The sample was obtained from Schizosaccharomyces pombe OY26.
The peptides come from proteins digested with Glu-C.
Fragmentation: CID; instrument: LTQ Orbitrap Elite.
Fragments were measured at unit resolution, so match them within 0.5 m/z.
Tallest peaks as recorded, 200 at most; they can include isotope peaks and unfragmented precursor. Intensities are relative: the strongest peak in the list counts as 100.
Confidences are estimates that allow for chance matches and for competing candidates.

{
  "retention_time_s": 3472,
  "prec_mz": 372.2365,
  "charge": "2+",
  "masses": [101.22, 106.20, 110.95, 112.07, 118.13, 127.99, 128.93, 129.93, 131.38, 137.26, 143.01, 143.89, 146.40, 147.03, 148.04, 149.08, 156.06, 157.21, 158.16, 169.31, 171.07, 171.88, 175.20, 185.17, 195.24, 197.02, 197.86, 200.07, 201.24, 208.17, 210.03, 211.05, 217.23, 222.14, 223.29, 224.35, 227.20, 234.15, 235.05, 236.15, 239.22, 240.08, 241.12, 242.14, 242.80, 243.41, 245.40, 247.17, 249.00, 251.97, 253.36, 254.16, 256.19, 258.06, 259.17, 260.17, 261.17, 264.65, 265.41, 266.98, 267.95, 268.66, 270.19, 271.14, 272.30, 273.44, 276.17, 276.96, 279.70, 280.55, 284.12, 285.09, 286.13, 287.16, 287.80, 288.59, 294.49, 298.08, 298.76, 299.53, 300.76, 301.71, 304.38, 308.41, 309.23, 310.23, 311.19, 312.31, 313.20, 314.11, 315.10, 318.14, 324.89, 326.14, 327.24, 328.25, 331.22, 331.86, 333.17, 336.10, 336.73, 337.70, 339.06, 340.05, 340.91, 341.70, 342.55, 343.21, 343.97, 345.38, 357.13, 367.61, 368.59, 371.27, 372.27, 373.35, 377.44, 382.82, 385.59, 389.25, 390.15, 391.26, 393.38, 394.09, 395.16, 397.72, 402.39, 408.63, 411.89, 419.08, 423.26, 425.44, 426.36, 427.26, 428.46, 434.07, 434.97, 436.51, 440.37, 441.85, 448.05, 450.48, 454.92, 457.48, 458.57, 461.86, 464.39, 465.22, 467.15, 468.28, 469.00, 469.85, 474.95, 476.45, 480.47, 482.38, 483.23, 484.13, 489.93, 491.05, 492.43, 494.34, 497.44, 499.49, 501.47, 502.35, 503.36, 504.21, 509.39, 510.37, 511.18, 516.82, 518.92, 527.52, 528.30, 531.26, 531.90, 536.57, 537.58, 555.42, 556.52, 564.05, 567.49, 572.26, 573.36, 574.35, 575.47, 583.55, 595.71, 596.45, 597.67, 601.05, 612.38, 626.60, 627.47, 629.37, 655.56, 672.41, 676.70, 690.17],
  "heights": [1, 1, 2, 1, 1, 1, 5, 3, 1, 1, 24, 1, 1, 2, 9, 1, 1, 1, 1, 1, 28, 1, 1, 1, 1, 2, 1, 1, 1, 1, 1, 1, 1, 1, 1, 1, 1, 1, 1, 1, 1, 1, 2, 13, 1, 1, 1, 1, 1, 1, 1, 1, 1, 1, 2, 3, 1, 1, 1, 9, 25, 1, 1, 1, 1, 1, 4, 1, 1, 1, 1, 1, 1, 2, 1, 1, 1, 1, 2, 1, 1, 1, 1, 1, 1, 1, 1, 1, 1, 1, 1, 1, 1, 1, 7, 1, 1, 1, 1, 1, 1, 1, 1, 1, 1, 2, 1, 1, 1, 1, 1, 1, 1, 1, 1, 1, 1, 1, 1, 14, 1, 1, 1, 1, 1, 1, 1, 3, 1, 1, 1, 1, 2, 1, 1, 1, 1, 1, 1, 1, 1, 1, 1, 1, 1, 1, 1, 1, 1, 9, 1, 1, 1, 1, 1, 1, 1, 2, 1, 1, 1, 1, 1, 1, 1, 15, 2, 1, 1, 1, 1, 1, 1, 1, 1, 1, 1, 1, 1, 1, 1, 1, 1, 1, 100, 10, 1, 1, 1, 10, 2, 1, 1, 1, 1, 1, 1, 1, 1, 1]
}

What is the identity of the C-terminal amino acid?
The residue is glutamate (E).

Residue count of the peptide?
The peptide has 7 residues.

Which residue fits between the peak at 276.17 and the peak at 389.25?
The observed gap, 113.08, agrees with the residue mass of leucine or isoleucine (L/I), 113.08.

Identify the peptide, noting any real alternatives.
AVALLKE - 0.99

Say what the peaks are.
143.01 -> a2, 148.04 -> y1, 171.07 -> b2, 242.14 -> b3, 259.17 -> y2-NH3, 276.17 -> y2, 327.24 -> a4, 389.25 -> y3, 390.15 -> y3 iso1, 468.28 -> b5, 502.35 -> y4, 503.36 -> y4 iso1, 573.36 -> y5, 574.35 -> y5 iso1, 596.45 -> b6

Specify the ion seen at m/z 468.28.
m/z 468.28 is identified as b5, representing the first 5 residues (AVALL), charge 1+.

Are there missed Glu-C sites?
The peptide contains none.

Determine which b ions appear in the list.
b2, b3, b5 and b6.

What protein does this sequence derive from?
Large ribosomal subunit protein uL4B (rpl401, Q9P784), residues 167 to 173 (not unique: other genes encoding it, 1).